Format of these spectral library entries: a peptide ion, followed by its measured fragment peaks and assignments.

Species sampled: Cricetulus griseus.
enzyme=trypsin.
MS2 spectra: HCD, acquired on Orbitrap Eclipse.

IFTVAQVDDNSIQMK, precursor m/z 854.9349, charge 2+
147.113/11.5% <y1>,171.113/5.9% <internal VA>,173.129/22.4% <internal TV-28>,175.119/6.7%
183.113/5.3% <internal TV-18>,200.103/12.2% <internal AQ>,201.124/20.3% <internal TV>,215.139/4.4%
231.113/6.4% <internal FT-18>,233.165/49.8% <a2>,249.124/11.0% <internal FT>,261.160/52.8% <b2>
272.161/11.7% <internal TVA>,278.154/14.9% <y2>,299.172/10.2% <internal VAQ>,318.182/6.7%
330.182/15.7% <internal FTV-18>,344.198/62.3% <b3-18>,348.193/7.4% <internal FTV>,362.208/54.5% <b3>
388.202/13.0% <y3-18>,389.187/13.9% <y3-17>,400.220/6.1% <internal TVAQ>,406.213/25.7% <y3>
415.235/6.4%,415.271/17.8%,419.230/18.7% <internal FTVA>,433.282/4.8% <a4>
443.266/23.3% <b4-18>,461.277/5.3% <b4>,504.319/5.1% <a5>,514.304/10.4% <b5-18>
519.298/12.8% <y4>,532.315/8.7% <b5>,606.330/12.2% <y5>,642.362/6.0% <b6-18>
660.373/4.8% <b6>,720.372/19.0% <y6>,759.443/4.5% <b7>,791.378/5.7%
806.908/7.3%,835.400/22.6% <y7>,845.899/13.3%,909.383/6.3%
939.449/4.9%,950.427/79.3% <y8>,992.491/7.1%,993.494/7.8%
1003.452/6.0%,1008.452/4.5%,1032.472/4.6% <y9-17>,1049.495/70.7% <y9>
1054.470/6.5%,1139.490/5.2%,1154.546/5.6%,1159.544/10.4% <y10-18>
1160.531/30.2% <y10-17>,1177.554/47.4% <y10>,1210.530/7.2%,1213.553/7.8%
1231.569/8.5% <y11-17>,1248.591/100.0% <y11>,1347.659/22.8% <y12>,1448.707/23.2% <y13>
How sure: confident